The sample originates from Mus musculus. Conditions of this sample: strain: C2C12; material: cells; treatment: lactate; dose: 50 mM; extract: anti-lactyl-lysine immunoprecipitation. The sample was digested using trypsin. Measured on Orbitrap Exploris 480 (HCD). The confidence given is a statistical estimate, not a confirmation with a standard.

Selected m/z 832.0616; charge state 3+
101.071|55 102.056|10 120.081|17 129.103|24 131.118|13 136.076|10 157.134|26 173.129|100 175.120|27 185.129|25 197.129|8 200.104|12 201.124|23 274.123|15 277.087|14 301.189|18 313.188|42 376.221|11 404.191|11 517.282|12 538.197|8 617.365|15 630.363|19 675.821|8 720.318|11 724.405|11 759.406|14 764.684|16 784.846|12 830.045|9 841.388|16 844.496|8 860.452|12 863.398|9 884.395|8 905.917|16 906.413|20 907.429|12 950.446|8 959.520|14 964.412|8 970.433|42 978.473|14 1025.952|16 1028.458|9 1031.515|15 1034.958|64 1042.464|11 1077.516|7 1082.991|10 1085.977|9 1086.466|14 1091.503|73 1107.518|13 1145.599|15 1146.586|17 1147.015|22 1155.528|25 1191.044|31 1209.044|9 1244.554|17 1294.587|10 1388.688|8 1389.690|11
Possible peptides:
1. IAQLEEELEEEQGNTELINDR with a sodium ion in place of a proton (+21.982 Da); the site is not settled (0.90)
Protein: Myosin-9 (Myh9, Q8VDD5)
Position in protein: 1731-1751
Fragment annotation: 175.120 = y1, 404.191 = y3, 630.363 = y5, 759.406 = y6, 860.452 = y7, 1031.515 = y9, 720.318 = y12(2+), 784.846 = y13(2+), 841.388 = y14(2+), 905.917 = y15(2+), 970.433 = y16(2+), 1034.958 = y17(2+), 1091.503 = y18(2+), 1155.528 = y19(2+), 1191.044 = y20(2+), 185.129 = b2, 313.188 = b3, 1025.952 = y17-H2O(2+), 1082.991 = y18-NH3(2+), 1147.015 = y19-NH3(2+), 157.134 = a2, 200.104 = internal AQ, 101.071 = imm. Q, 102.056 = imm. E, 906.413 = y15(2+) M+1